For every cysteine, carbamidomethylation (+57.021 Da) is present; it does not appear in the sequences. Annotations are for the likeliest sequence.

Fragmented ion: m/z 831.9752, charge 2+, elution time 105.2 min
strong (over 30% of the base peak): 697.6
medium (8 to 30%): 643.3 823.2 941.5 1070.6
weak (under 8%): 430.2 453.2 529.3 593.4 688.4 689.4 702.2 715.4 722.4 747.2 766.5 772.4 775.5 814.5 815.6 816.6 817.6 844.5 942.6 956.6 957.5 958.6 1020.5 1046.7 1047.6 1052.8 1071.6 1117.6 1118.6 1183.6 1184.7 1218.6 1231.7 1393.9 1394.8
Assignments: nothing assigned
Suggested sequence: not identified
Neutral mass: 1661.936 Da

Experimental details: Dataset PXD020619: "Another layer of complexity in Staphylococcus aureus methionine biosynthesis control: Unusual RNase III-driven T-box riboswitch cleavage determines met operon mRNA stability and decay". The material is from Staphylococcus aureus subsp. aureus str. Newman. The sample: strain: Newman; material: cells; medium: chemically defined medium without methionine; treatment: methionine addition after methionine deprivation; dose: 10 mM methionine; time: 60 min after methionine addition; method: Orbitrap Elite, label-free. The protease here was trypsin. Fragmented using CID. Low-resolution MS/MS; allow 0.5 m/z on fragment masses.